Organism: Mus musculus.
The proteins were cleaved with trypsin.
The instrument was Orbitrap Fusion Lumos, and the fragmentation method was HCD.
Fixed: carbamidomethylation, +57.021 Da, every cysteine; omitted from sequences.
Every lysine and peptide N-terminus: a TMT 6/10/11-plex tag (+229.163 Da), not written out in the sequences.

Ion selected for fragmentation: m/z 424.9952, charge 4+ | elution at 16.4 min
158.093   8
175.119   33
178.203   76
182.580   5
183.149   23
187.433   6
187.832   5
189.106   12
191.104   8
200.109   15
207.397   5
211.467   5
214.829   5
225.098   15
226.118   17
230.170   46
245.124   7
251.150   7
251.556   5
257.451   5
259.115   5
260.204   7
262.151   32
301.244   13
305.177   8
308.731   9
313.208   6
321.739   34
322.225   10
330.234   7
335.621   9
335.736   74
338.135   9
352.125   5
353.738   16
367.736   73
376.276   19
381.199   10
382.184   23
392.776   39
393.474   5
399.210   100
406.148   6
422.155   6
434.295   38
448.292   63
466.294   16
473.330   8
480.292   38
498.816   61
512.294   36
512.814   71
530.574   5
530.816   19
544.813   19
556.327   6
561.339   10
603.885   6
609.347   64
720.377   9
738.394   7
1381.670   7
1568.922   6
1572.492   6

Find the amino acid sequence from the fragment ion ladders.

Converting the precursor at m/z 424.9952 (4+) to neutral mass gives 1695.952 Da.

y-ion series, C-terminus onward, starting at 19.018 (water plus a proton):
y1 175.119: +156.101 = R
y2 262.151: +87.032 = S
y3 399.210: +137.059 = H
y4 512.294: +113.084 = L/I
y5 609.347: +97.053 = P
y6 738.394: +129.047 = E
The last y ion falls 958.56 short of MH+, which corresponds to a gap that this step does not resolve

From these steps alone: <gap 958.56>EPLHSR. Read L as L or I.

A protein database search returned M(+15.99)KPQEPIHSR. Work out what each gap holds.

The gap of 958.56 is (+229.16)-M(+15.99)K(+229.16)PQ, calculated 958.568.
Total: 1695.950 Da calculated, 1695.952 Da from the precursor.

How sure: almost certain, 99%
Identified fragments:
* 175.12 = y1
* 262.15 = y2
* 399.21 = y3
* 200.11 = y3^2
* 512.29 = y4
* 609.35 = y5
* 305.18 = y5^2
* 738.39 = y6
* 367.74 = b2^2
* 480.29 = b4^2
* 544.81 = b5^2
* 158.09 = y1-17
* 245.12 = y2-17
* 381.20 = y3-18
* 382.18 = y3-17
* 191.10 = y3-18^2
* 720.38 = y6-18
* 230.17 = whole tag